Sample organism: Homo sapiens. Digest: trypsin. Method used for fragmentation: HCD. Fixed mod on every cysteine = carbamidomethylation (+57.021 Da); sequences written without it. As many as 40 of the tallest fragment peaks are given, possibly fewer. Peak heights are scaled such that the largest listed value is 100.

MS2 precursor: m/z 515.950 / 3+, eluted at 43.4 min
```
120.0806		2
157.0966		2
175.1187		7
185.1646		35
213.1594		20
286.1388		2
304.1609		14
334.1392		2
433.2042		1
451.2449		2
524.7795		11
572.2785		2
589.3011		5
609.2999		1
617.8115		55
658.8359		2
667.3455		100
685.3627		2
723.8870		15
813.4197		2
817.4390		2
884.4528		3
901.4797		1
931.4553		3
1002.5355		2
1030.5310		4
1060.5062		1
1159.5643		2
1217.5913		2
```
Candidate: VLVGEFAQIREER - near certain
Modified residues: none | Chemical formula: C68H112N20O21 | Protein's organism: Homo sapiens | Neutral mass: 1544.828 Da
Explained peaks: 175.1187: y1, 304.1609: y2, 433.2042: y3, 589.3011: y4, 901.4797: y7, 451.2449: y7++, 524.7795: y8++, 617.8115: y10++, 667.3455: y11++, 723.8870: y12++, 213.1594: b2, 572.2785: y4-NH3, 685.3627: y5-NH3, 813.4197: y6-NH3, 884.4528: y7-NH3, 1217.5913: y10-NH3, 609.2999: y10-NH3++, 658.8359: y11-NH3++, 185.1646: a2, 157.0966: int(VG), 286.1388: int(VGE), 334.1392: int(GEF), 120.0806: immonium F